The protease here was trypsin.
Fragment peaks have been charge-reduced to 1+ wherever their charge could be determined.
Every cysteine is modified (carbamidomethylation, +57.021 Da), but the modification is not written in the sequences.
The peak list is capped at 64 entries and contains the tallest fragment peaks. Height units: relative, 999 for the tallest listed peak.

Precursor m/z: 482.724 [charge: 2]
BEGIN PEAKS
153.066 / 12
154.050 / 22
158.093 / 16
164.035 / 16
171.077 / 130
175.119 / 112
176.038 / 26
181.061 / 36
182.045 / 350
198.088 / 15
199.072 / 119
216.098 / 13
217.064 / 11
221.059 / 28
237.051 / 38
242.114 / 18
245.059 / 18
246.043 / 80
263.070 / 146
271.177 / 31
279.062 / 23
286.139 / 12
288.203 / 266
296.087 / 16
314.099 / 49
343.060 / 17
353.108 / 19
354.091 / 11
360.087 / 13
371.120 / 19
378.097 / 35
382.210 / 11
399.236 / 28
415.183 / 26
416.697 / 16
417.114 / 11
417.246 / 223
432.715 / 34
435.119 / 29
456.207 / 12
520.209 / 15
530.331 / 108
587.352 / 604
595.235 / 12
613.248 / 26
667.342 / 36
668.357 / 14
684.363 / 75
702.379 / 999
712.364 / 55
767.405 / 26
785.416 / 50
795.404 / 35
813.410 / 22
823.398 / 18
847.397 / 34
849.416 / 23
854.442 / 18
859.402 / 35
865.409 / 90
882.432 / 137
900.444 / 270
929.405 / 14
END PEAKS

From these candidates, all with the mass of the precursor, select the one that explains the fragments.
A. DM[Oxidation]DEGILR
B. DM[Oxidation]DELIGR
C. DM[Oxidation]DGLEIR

Selected: C, DM[Oxidation]DGLEIR.

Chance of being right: 0.99
What each peak is: 158.09 = y(1)-NH3; 175.12 = y(1); 199.07 = b(2)-CH4SO; 245.06 = b(2)-H2O; 263.07 = b(2); 271.18 = y(2)-NH3; 286.14 = int DGL; 288.20 = y(2); 314.10 = b(3)-CH4SO; 360.09 = b(3)-H2O; 371.12 = b(4)-CH4SO; 378.10 = b(3); 399.24 = y(3)-H2O; 415.18 = int DGLE; 416.70 = y(7)-NH3^2; 417.25 = y(3); 435.12 = b(4); 530.33 = y(4); 587.35 = y(5); 613.25 = b(6)-CH4SO; 684.36 = y(6)-H2O; 702.38 = y(6); 785.42 = y(7)-CH4SO; 849.42 = y(7)